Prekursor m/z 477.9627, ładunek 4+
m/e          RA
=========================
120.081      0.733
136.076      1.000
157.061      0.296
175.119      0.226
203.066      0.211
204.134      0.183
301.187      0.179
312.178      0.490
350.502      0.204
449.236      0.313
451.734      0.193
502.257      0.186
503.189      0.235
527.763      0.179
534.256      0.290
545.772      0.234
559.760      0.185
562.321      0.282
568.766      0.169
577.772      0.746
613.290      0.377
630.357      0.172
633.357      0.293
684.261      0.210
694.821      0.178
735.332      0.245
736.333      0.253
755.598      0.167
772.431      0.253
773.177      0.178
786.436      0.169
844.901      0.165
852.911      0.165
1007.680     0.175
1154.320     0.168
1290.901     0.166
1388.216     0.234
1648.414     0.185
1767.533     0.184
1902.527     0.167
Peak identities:
y1 +R	175.119
y2 +H	312.178
y3 +H	449.236
y4 +L	562.321
y5 +A	633.357
y9²⁺	534.256
y10²⁺ +S	577.772
y11²⁺ +A	613.290
y12²⁺ +Y	694.821
b2 +SD	203.066
b7	684.261
y9-CH4SO²⁺	502.257
y10-CH4SO²⁺	545.772
y10-H2O²⁺	568.766
b6-H2O	503.189
imm F	120.081
imm Y	136.076
Candidate sequences:
1. SDGGFGYASTDM(ox)AALHHR [near certain, 99%]
Modified residues: oxidation on M12
Theoretical neutral mass: 1907.8221 Da
Precursor error: -0.2 ppm
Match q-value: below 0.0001
Taxon: Chlamydomonas reinhardtii
Stretches of unproven order: S1-D2, G3-G6, T10-A13

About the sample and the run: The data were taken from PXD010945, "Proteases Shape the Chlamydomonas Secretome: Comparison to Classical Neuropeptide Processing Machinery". The sample was taken from Chlamydomonas reinhardtii. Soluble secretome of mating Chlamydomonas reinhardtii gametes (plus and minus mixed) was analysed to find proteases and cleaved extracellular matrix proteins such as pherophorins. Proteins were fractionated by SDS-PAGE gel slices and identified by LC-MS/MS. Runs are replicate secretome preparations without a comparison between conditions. The digest was prepared with trypsin. Run on Orbitrap Fusion.